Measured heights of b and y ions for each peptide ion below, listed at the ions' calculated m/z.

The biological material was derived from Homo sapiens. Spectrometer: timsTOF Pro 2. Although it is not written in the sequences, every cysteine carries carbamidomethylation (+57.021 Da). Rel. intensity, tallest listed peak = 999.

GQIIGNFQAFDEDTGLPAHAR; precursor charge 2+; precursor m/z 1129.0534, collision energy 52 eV
299.171 715 b3
383.215 732 y3
412.255 784 b4
551.305 792 y5
730.388 500 b7
822.458 904 y8
929.484 904 b9
937.485 999 y9
1066.528 448 y10
1527.719 388 y14

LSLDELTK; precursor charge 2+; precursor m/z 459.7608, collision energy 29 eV
248.160 461 y2
361.245 734 y3
490.287 675 y4
558.277 999 b5
605.314 546 y5
718.398 751 y6
805.430 965 y7

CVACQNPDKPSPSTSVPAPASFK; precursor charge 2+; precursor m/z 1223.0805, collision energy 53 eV
549.303 473 y5
620.340 561 y6
717.393 999 y7
733.276 549 b6
816.461 625 y8
1073.450 134 b9
1091.573 584 y11
1170.503 432 b10
1500.806 257 y15
1629.700 76 b15

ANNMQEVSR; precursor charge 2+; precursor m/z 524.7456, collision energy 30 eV
361.219 228 y3
490.262 325 y4
618.321 999 y5
749.361 578 y6
863.404 563 y7
874.372 502 b8

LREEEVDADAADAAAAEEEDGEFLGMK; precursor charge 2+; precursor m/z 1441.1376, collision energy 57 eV
595.327 807 y5
871.416 284 b7
896.418 999 y8
1154.503 364 y10
1199.554 99 b11
1567.694 430 y15

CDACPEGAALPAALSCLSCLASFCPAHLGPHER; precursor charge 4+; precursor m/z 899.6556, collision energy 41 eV
507.133 651 b4
538.273 424 y4
587.283 453 y10^2
595.295 401 y5
604.185 610 b5
660.817 308 y11^2
704.333 981 y12^2
708.379 488 y6
733.228 441 b6
790.249 424 b7
796.394 482 y14^2
845.438 436 y7
861.287 616 b8
876.409 465 y15^2
919.925 761 y16^2
932.324 999 b9
976.467 703 y17^2
1013.528 470 y9
1045.408 366 b10
1056.482 749 y18^2
1099.998 859 y19^2
1156.540 621 y20^2
1173.558 651 y10
1192.059 871 y21^2
1213.498 285 b12
1227.577 244 y22^2
1276.104 552 y23^2
1284.535 151 b13
1397.619 378 b14

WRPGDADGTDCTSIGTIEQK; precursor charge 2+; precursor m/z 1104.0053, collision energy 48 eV
404.214 686 y3
517.298 650 y4
612.289 496 b5
675.367 570 y6
788.451 502 y7
798.353 999 b7
875.483 656 y8
1071.449 496 b10
1409.658 313 y13
1532.643 306 b14
1595.722 294 y15

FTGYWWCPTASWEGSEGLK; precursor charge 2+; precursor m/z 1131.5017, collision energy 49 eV
260.197 464 y2
469.208 529 b4
590.314 335 y6
655.287 347 b5
719.357 400 y7
841.367 359 b6
905.436 999 y8
992.468 429 y9
1001.397 488 b7
1063.505 494 y10
1098.450 170 b8
1261.606 441 y12
1270.535 323 b10
1421.637 229 y13
1607.716 400 y14

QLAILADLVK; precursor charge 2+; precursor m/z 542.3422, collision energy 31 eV
246.181 829 y2
545.329 528 y5
658.413 999 y6
771.497 465 y7
842.535 823 y8
955.619 352 y9

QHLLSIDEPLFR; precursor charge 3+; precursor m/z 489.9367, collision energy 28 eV
266.125 659 b2
266.666 873 y4^2
379.209 817 b3
435.271 553 y3
532.324 911 y4
579.325 685 b5
661.367 999 y5
692.409 320 b6
776.394 792 y6
807.436 415 b7
936.479 509 b8

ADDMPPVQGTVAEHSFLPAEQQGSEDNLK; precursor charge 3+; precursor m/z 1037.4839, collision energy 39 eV
302.098 999 b3
433.139 349 b4
530.192 872 b5
658.310 706 y12^2
726.313 206 b7
841.878 880 b16^2
854.371 634 b8
890.421 690 y8
1018.480 721 y9
1111.509 79 b11
1129.040 444 y21^2
1193.069 436 y22^2
1291.130 619 y24^2
1315.612 79 y12
1339.656 880 y25^2
1520.204 412 y28^2